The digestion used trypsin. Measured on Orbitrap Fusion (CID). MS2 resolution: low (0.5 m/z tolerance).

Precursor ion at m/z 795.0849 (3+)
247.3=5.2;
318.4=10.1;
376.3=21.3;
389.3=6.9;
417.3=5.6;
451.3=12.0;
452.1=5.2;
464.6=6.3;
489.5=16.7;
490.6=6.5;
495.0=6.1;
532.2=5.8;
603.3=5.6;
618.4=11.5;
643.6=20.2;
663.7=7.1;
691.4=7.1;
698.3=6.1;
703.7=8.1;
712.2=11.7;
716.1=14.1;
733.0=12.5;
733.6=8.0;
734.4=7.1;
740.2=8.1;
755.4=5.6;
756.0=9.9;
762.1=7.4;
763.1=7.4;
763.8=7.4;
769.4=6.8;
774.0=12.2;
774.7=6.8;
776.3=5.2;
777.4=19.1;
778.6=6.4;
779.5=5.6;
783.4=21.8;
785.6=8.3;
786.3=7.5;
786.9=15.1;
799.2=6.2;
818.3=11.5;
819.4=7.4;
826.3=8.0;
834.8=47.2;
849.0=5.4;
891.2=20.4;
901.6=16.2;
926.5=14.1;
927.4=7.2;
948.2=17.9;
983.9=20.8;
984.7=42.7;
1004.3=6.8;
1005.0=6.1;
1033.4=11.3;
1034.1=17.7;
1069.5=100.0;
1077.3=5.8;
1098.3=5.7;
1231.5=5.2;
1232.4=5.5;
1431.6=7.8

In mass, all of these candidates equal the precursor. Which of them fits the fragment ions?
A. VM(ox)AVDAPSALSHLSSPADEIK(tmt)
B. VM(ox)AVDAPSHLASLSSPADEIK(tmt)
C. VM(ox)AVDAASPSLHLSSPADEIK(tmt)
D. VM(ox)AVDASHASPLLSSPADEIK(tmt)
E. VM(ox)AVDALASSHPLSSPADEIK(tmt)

E.

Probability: 0.99
Peak identities:
mz,ion
376.3,y1+
489.5,y2+
618.4,y3+
733.6,y4+
901.6,y6+
451.3,y6++
495.0,y7++
643.6,y10++
712.2,y11++
755.4,y12++
799.2,y13++
834.8,y14++
891.2,y15++
926.5,y16++
983.9,y17++
1033.4,y18++
1069.5,y19++
247.3,b2+
318.4,b3+
417.3,b4+
532.2,b5+
603.3,b6+
948.2,b19++
769.4,b8-H2O+
733.0,b15-H2O++
389.3,a4+
490.6,y2+ isotope